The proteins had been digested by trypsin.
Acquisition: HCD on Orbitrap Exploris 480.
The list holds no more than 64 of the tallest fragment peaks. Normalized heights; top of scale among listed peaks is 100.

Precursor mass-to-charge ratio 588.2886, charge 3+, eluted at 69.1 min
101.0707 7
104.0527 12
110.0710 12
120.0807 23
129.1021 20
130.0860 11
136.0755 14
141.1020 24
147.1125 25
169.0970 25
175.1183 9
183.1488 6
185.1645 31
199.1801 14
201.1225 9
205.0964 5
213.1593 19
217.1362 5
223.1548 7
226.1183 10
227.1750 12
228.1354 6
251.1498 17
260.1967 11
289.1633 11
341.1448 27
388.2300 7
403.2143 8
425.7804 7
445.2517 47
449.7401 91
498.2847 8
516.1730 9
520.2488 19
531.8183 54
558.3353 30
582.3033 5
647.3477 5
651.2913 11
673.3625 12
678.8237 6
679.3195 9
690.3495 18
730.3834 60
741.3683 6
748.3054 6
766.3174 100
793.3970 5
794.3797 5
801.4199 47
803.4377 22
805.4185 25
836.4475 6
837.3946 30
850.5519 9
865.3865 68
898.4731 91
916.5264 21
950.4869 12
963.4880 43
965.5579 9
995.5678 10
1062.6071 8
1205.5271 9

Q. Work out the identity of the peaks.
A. 175.1183 -> y1+, 289.1633 -> y3+, 388.2300 -> y4+, 445.2517 -> y5+, 558.3353 -> y6+, 673.3625 -> y7+, 730.3834 -> y8+, 801.4199 -> y9+, 898.4731 -> y10+, 449.7401 -> y10++, 251.1498 -> b2+, 520.2488 -> b5+, 651.2913 -> b6+, 766.3174 -> b7+, 865.3865 -> b8+, 1205.5271 -> b12+, 748.3054 -> b7-H2O+, 679.3195 -> b14-H2O++, 223.1548 -> a2+, 837.3946 -> a8+, 141.1020 -> internal PA-CO, 169.0970 -> internal PA, 226.1183 -> internal PAG, 341.1448 -> internal PAGD, 104.0527 -> M immonium, 110.0710 -> H immonium

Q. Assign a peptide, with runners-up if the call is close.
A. HLGPDMDVPAGDIGVGGR
Confidence in the match: almost certain, 99%

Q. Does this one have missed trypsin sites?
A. Zero missed sites.

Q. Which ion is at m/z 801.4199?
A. The peak at m/z 801.4199 is assigned to y9+, which represents the last 9 residues (AGDIGVGGR), charge 1+.

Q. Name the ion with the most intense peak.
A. Identity of m/z 766.3174: b7+ - the first 7 residues (HLGPDMD), charge 1+.

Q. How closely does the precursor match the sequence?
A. The calculated m/z comes out at 588.2895, for an error of -1.6 ppm.